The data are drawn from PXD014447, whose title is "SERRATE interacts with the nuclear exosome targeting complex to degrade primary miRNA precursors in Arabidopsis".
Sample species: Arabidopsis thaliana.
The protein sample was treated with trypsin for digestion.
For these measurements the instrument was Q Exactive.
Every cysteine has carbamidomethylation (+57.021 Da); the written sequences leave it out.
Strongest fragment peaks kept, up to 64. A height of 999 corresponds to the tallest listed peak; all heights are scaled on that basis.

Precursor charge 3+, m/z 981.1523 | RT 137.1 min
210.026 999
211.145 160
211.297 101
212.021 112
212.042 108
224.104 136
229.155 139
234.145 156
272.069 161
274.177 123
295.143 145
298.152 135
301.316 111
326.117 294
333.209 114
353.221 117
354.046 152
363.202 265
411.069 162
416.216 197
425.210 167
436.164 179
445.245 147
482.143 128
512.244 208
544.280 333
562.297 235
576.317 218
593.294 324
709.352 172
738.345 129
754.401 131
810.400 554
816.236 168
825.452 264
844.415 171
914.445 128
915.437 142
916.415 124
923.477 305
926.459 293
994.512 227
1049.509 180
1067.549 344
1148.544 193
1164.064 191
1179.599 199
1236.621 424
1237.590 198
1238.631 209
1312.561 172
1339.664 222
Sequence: SAKEAEEVAKQIEEYGGQAITFGGDVSK, probability 0.90
Formula: C127H201N33O47
Share of listed intensity explained: 29%
Bond coverage: 11 of 27
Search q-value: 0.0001
Residues whose order the peaks leave open: S1-E4, A5-V8, K10-Y15, G17-Q18, F22-D25, S27-K28
Fragment assignments: y2 at 234.145, y3 at 333.209, b4 at 416.216, y6-H2O at 544.280, y7 at 709.352, y8 at 810.400, b8 at 844.415, b9 at 915.437, y9 at 923.477, y10 at 994.512, y20^2+ at 1049.509, y12 at 1179.599, y13 at 1236.621